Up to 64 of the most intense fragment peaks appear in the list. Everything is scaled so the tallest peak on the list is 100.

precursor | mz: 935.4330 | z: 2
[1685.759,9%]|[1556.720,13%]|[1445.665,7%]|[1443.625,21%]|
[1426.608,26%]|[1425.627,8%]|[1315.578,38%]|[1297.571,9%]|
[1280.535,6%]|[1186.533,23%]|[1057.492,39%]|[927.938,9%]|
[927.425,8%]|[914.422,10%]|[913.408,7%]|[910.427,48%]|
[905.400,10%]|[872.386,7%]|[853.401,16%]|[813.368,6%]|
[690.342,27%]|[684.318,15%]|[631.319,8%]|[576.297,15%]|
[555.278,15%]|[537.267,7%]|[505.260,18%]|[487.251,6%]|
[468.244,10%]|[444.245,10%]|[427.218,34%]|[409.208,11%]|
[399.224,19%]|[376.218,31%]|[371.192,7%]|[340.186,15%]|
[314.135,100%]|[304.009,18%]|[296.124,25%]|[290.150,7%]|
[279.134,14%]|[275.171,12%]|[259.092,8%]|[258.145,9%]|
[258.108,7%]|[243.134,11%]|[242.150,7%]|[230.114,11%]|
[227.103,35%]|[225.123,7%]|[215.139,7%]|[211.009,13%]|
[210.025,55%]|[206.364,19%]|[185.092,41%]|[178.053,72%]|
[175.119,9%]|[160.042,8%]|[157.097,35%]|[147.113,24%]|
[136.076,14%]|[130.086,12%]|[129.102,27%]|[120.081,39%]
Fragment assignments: y1 +K = 147.113; y2 +Q = 275.171; y3 +T = 376.218; y4 +E = 505.260; y5 +A = 576.297; y6 +N = 690.342; y7 +Y = 853.401; y8 +G = 910.427; y9 +F = 1057.492; y10 +E = 1186.533; y11 +E = 1315.578; y12 +Q = 1443.625; y13 +L = 1556.720; y14 +E = 1685.759; b2 +SP = 185.092; b3 +E = 314.135; b4 +L = 427.218; b5 +Q = 555.278; b6 +E = 684.318; b7 +E = 813.368; y1-H2O = 129.102; y1-NH3 = 130.086; y2-NH3 = 258.145; y4-H2O = 487.251; y11-H2O = 1297.571; y12-H2O = 1425.627; y12-NH3 = 1426.608; b3-H2O = 296.124; b4-H2O = 409.208; b5-H2O = 537.267; a2 = 157.097; a4 = 399.224; internal EL-CO = 215.139; internal EL-H2O = 225.123; internal PE = 227.103; internal TQ = 230.114; internal LQ = 242.150; internal EL = 243.134; internal QE = 258.108; internal EE = 259.092; internal PEL = 340.186; internal ELQ = 371.192; internal PELQ = 468.244; F immonium = 120.081; Y immonium = 136.076
Likeliest peptide: SPELQEEFGYNAETQK, 0.99
Modifications: none
Formula: C81H120N20O31
Mass error: +4.6 ppm
Explained intensity: 75%
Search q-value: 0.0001
From protein: Arfaptin-2 (ARFIP2, P53365)
Protein positions: 175-190
Precursor neutral mass: 1868.851 Da

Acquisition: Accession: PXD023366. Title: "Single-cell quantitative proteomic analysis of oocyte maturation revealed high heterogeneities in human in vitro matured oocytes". Sample: Homo sapiens. Proteins were proteolysed with trypsin. Instrument: Q Exactive HF (fragmentation by HCD).